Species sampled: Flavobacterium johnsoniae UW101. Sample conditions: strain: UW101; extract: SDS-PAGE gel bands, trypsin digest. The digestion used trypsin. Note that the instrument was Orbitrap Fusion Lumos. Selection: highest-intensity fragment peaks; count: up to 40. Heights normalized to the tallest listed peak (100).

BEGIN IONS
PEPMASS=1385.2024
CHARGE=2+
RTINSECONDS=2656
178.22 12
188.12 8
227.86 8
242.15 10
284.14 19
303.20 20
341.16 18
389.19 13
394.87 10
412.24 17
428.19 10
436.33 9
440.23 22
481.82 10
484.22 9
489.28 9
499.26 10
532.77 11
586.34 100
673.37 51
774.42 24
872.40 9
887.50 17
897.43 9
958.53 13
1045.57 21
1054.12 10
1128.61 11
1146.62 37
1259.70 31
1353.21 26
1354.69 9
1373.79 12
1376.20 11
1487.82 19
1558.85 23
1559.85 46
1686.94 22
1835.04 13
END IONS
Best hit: IAGM(+15.99)TTDTEFKADIITSALTSPWGVK
Confidence: confident
Modified residues: oxidation on M4 | Monoisotopic mass: 2768.3942 Da | Mass error: -1.4 ppm | Bonds covered: 15 of 25 | Protein match: Glucose sorbosone dehydrogenase (Fjoh_3307, A5FEP9) | Species: Flavobacterium johnsoniae | Observed mass: 2768.390 Da | Residues whose order the peaks leave open: I1-G3, T5-F10, D13-I14, G24-K26
Peak labels:
586.34: y5+
673.37: y6+
1146.62: y11+
1259.70: y12+
1353.21: precursor-CH4SO++
774.42: y7+
1558.85: y15+
440.23: internal PWGV
1686.94: y16+
1045.57: y10+
303.20: y3+
284.14: internal PW
1487.82: y14+
341.16: internal PWG
887.50: y8+
389.19: b4+
958.53: y9+
1128.61: y11-H2O+
1376.20: precursor-H2O++
428.19: internal SPWG
242.15: b3+
489.28: y4+
872.40: b9-CH4SO+
897.43: b17-H2O++